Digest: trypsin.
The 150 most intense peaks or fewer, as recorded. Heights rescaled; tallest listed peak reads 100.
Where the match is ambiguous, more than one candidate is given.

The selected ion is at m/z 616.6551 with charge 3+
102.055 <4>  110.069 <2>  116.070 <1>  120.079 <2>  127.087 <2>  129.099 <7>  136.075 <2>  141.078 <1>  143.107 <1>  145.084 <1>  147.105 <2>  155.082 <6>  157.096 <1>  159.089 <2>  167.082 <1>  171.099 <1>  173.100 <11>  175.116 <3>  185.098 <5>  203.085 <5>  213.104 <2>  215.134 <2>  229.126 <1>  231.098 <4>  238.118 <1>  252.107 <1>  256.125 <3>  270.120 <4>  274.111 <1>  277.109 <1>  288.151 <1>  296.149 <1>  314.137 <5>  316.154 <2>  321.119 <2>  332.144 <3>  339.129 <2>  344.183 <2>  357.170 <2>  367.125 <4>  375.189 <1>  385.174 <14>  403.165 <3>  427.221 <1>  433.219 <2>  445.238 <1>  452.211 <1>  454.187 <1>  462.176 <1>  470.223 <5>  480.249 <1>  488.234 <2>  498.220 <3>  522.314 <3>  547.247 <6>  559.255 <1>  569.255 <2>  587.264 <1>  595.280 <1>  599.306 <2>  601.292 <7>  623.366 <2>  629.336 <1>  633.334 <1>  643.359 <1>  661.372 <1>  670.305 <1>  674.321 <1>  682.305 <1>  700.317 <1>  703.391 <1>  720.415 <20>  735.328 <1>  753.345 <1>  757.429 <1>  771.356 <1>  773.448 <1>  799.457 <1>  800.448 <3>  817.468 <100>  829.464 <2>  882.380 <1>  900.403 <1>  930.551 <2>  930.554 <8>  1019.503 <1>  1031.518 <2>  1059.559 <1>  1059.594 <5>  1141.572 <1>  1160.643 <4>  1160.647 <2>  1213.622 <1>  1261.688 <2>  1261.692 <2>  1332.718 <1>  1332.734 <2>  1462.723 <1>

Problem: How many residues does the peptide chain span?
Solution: The peptide has 17 residues.

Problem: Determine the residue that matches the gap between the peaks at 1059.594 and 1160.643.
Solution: The observed gap, 101.049, agrees with the residue mass of threonine (T), 101.048.

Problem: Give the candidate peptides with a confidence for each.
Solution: EASDIATTELPPTHPIR
Reliability: 99%

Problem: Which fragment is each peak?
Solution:
m/z 817.468: y7
m/z 720.415: y6
m/z 1059.594: y9
m/z 314.137: internal TTE-H2O
m/z 231.098: internal TE
m/z 102.055: a1
m/z 1160.643: y10
m/z 332.144: internal TTE
m/z 522.314: y4
m/z 498.220: b5-H2O
m/z 800.448: y7-NH3
m/z 110.069: Imm-H
m/z 1261.692: y11
m/z 569.255: b6-H2O
m/z 623.366: y5
m/z 930.551: y8
m/z 1332.734: y12
m/z 344.183: internal TEL
m/z 433.219: internal PPTH
m/z 799.457: y7-H2O
m/z 900.403: b9-H2O
m/z 643.359: internal PPTHPI
m/z 670.305: b7-H2O
m/z 587.264: b6
m/z 771.356: b8-H2O
m/z 703.391: y6-NH3

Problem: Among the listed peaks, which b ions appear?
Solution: b6.